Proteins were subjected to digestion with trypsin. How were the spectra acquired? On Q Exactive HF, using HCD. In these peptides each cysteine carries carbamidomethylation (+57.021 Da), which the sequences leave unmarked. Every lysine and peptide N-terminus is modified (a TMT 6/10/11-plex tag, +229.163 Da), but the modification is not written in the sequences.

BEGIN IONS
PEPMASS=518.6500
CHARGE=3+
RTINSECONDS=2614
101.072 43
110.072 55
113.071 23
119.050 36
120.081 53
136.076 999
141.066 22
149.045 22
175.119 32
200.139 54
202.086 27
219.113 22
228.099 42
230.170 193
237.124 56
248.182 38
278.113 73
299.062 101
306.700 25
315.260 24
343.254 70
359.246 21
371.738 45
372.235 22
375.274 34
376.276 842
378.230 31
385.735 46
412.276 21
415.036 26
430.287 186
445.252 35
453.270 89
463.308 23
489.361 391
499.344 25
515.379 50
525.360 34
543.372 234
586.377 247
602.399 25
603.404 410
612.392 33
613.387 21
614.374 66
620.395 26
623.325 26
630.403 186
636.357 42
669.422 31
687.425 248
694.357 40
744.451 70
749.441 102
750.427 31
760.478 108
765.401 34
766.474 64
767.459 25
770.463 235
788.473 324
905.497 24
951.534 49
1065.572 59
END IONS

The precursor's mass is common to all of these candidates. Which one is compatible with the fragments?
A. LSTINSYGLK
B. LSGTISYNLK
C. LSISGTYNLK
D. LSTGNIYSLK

(C)

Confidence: confident
Matched peaks:
  376.276 y1
  489.361 y2
  603.404 y3
  766.474 y4
  343.254 b1
  430.287 b2
  543.372 b3
  630.403 b4
  687.425 b5
  788.473 b6
  951.534 b7
  1065.572 b8
  359.246 y1-NH3
  586.377 y3-NH3
  749.441 y4-NH3
  412.276 b2-H2O
  525.360 b3-H2O
  612.392 b4-H2O
  770.463 b6-H2O
  315.260 a1
  515.379 a3
  760.478 a6
  278.113 int YN
  136.076 imm(Y)
  230.170 intact tag